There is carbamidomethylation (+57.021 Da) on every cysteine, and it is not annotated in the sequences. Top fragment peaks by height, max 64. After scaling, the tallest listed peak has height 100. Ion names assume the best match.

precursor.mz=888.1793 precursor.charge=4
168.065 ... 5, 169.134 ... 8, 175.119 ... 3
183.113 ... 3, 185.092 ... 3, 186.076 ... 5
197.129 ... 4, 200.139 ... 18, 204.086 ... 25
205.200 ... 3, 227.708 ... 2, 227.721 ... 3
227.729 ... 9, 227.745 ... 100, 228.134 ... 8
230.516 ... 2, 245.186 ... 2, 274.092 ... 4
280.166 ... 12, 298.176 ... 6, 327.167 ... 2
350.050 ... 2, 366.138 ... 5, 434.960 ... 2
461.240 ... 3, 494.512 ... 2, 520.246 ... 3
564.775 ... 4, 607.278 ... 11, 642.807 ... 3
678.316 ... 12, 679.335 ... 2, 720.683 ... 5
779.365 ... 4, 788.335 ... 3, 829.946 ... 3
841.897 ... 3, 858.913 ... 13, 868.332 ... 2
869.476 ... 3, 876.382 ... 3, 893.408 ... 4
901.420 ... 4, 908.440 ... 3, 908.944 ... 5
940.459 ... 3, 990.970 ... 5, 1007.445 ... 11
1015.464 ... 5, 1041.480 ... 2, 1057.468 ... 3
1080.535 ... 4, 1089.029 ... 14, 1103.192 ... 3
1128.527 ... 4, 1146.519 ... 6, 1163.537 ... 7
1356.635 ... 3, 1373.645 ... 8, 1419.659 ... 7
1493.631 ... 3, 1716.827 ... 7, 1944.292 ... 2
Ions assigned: 175.119 = y1 +R; 520.246 = y5; 607.278 = y6 +S; 678.316 = y7 +A; 779.365 = y8 +T; 893.408 = y9 +N; 1007.445 = y10 +N; 1163.537 = y12 +GV; 1419.659 = y15 +GAQ; 1716.827 = y18 +PSI; 858.913 = y18 2+; 940.459 = y19 2+ +Y; 990.970 = y20 2+ +T; 1089.029 = y22 2+ +PV; 228.134 = b2 +NI; 901.420 = b9; 1015.464 = b10 +N; 1128.527 = b11 +I; 1373.645 = b14 +SSA; 876.382 = y9-NH3; 1146.519 = y12-NH3; 200.139 = a2; 280.166 = int. PVT-H2O; 298.176 = int. PVT; 461.240 = int. PVTY
Candidates:
1) NIPGFNNSGNISSAPVTYPSIGAQGVNNTASGSNSR: 90%
Error: +0.0 ppm | Intensity explained: 42% | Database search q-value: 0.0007 | Precursor neutral mass: 3548.688 Da | Residues the ladder does not order: N1-I2, P3-G9, S12-A14, P15-V16, P19-I21, G22-Q24, G25-V26, G32-S35

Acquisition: Protease used: trypsin. Method used for fragmentation: HCD.